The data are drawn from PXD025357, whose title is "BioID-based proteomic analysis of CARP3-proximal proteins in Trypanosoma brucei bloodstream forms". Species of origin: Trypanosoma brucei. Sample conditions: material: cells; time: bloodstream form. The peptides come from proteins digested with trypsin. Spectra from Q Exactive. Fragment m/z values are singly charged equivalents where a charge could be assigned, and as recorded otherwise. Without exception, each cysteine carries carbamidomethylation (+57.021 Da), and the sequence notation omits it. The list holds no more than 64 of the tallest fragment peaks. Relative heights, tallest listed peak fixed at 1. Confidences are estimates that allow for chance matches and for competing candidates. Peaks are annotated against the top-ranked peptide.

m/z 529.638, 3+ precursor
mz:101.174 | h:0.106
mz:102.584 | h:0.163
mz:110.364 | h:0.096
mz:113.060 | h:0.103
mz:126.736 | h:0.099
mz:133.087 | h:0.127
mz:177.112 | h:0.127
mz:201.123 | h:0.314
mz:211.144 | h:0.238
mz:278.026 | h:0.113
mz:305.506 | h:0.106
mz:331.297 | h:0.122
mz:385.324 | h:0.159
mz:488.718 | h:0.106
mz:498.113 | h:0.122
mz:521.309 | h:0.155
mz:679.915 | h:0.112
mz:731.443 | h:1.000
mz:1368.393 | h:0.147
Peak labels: y4 (521.31); y6 +PL (731.44); a2 (201.12); int(LP) (211.14)
Ranked matches: {"DLINGMVLPLLNFK": 0.60}
Neutral mass: 1585.892 Da